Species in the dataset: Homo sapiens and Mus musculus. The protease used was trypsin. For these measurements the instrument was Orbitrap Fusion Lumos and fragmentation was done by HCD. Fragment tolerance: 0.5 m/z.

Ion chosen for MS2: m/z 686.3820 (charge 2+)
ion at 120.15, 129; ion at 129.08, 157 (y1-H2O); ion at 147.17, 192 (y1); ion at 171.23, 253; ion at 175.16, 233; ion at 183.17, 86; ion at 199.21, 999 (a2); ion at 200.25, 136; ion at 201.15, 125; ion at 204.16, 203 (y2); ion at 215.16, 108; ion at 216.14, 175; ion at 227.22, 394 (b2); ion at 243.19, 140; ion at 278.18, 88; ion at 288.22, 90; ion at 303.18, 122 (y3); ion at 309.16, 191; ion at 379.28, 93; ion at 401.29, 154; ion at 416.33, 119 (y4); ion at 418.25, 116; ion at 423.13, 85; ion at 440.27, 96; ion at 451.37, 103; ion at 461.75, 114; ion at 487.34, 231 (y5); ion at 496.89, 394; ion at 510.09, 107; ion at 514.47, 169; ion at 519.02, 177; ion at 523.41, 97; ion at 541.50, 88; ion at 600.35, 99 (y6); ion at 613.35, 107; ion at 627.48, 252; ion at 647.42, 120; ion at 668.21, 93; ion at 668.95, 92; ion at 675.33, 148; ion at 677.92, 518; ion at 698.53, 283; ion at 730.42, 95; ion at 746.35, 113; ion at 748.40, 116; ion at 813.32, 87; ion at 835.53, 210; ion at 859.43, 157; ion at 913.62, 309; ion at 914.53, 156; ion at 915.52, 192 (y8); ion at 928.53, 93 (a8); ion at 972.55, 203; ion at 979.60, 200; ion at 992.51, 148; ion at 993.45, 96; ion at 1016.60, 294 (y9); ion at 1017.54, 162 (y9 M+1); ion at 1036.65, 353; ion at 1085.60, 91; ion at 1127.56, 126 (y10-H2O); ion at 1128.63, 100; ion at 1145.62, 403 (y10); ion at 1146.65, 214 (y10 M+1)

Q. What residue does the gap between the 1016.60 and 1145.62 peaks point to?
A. The residue mass of glutamate (E) is 129.04, which matches the gap of 129.02.

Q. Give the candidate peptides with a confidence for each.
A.
1. LLETC[+125.0477]SIALVGK, secure

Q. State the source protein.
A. CTP synthase 1 (CTPS1, P17812, Homo sapiens), residues 295 to 306; it is shared, with other genes numbering 1.

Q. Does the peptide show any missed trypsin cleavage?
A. There are none.

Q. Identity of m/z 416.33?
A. At m/z 416.33: y4, corresponding to the last 4 residues (LVGK), charge 1+.

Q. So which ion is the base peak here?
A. m/z 199.21 is a2: the first 2 residues (LL), charge 1+, minus CO.